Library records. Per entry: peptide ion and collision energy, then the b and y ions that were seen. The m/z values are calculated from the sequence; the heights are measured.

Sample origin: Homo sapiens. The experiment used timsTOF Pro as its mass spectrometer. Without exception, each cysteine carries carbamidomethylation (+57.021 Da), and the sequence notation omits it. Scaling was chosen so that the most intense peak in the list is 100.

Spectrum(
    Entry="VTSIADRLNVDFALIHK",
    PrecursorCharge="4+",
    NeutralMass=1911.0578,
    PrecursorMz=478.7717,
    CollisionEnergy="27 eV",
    peaks=[(284.172,100.0,"y2"),(397.256,52.4,"y3"),(472.277,32.9,"b5"),(510.340,58.5,"y4"),(581.377,63.4,"y5"),(663.388,72.0,"y11²⁺"),(666.351,61.0,"b12²⁺"),(728.445,68.3,"y6"),(743.405,50.0,"b7"),(756.420,81.7,"y13²⁺"),(843.472,98.8,"y7"),(856.489,79.2,"b8"),(970.532,39.0,"b9"),(1056.584,14.6,"y9")]
)

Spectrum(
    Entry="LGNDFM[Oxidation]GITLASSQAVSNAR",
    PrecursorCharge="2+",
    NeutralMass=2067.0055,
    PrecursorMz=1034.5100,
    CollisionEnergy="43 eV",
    peaks=[(360.199,7.8,"y3"),(400.183,25.0,"b4"),(447.231,100.0,"y4"),(546.299,9.4,"y5"),(547.251,21.9,"b5"),(617.337,8.6,"y6"),(694.286,35.9,"b6"),(745.395,19.5,"y7"),(751.308,41.4,"b7"),(832.427,67.2,"y8"),(864.392,73.4,"b8"),(919.459,67.2,"y9"),(965.440,22.7,"b9"),(990.496,44.5,"y10"),(1078.524,28.1,"b10"),(1103.580,44.5,"y11"),(1149.561,28.1,"b11"),(1204.628,7.8,"y12"),(1236.593,23.4,"b12"),(1317.712,24.2,"y13"),(1374.734,17.2,"y14"),(1521.769,40.6,"y15")]
)

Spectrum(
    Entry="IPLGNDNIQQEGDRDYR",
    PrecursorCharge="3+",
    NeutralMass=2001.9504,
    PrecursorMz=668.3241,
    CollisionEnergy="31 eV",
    peaks=[(211.144,29.8,"b2"),(324.228,54.6,"b3"),(338.182,100.0,"y2"),(519.734,60.3,"y8²⁺"),(583.763,49.6,"y9²⁺"),(609.310,46.8,"y4"),(610.320,15.6,"b6"),(724.337,56.0,"y5"),(754.840,52.5,"y12²⁺"),(811.861,79.4,"y13²⁺"),(833.395,29.8,"b15²⁺"),(840.372,60.3,"y14²⁺"),(896.914,56.0,"y15²⁺"),(945.440,25.5,"y16²⁺"),(965.505,23.4,"b9"),(1222.606,26.2,"b11")]
)

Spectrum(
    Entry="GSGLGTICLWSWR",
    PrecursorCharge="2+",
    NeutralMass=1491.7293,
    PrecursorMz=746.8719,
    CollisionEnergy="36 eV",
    peaks=[(202.082,21.8,"b3"),(315.166,13.5,"b4"),(361.198,17.5,"y2"),(372.188,5.0,"b5"),(448.230,51.1,"y3"),(473.235,13.5,"b6"),(586.320,13.0,"b7"),(634.310,100.0,"y4"),(746.350,29.3,"b8"),(747.394,30.2,"y5"),(859.434,8.5,"b9"),(907.424,70.9,"y6"),(1020.508,14.4,"y7"),(1045.514,9.7,"b10"),(1121.556,5.0,"y8"),(1178.578,27.9,"y9"),(1291.662,5.9,"y10"),(1348.683,3.5,"y11")]
)

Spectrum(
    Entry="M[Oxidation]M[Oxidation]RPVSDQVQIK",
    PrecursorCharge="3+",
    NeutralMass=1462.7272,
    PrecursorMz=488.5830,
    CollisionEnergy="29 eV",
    peaks=[(260.197,17.5,"y2"),(367.670,73.4,"b6²⁺"),(388.255,50.0,"y3"),(451.179,30.5,"b3"),(487.324,100.0,"y4"),(489.213,33.1,"b8²⁺"),(585.336,66.2,"y10²⁺"),(615.382,35.7,"y5"),(647.300,31.8,"b5"),(658.853,39.6,"y11²⁺"),(659.318,40.9,"b11²⁺"),(730.409,72.7,"y6"),(734.332,16.9,"b6"),(817.441,69.5,"y7"),(849.359,35.7,"b7"),(916.510,13.6,"y8"),(977.418,51.3,"b8"),(1013.563,20.1,"y9")]
)

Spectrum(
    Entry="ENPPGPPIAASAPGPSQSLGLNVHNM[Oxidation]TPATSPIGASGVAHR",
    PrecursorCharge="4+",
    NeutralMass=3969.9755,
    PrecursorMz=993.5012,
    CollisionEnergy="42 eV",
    peaks=[(244.093,87.0,"b2"),(341.146,63.0,"b3"),(482.770,100.0,"y10²⁺"),(539.305,12.0,"y5"),(576.810,92.4,"y12²⁺"),(626.337,68.5,"y6"),(697.374,47.8,"y7"),(711.378,10.9,"y15²⁺"),(754.395,39.1,"y8"),(841.918,68.5,"y17²⁺"),(867.480,62.0,"y9"),(873.446,53.3,"b9"),(910.447,75.0,"y18²⁺"),(944.484,62.0,"b10"),(964.532,26.1,"y10"),(1017.003,43.5,"y20²⁺"),(1031.516,29.3,"b11"),(1051.564,10.9,"y11"),(1102.055,70.7,"y22²⁺"),(1102.553,56.5,"b12"),(1152.612,48.9,"y12"),(1358.185,52.2,"y27²⁺"),(1435.222,75.0,"y29²⁺")]
)

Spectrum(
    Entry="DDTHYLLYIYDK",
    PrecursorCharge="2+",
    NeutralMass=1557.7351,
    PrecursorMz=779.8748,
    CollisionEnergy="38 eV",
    peaks=[(425.203,83.3,"y3"),(469.168,100.0,"b4"),(632.231,22.5,"b5"),(701.350,43.1,"y5"),(745.315,100.0,"b6"),(814.435,75.5,"y6"),(858.399,38.2,"b7"),(927.519,59.8,"y7"),(1021.463,25.5,"b8"),(1090.582,21.6,"y8")]
)

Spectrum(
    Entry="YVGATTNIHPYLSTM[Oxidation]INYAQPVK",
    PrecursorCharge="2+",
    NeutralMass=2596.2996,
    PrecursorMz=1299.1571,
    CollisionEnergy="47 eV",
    peaks=[(246.181,64.6,"y2"),(343.234,76.9,"y3"),(471.293,100.0,"y4"),(705.393,18.5,"y6"),(707.336,76.9,"b7"),(820.420,41.5,"b8"),(957.479,63.1,"b9"),(1267.635,53.9,"y11")]
)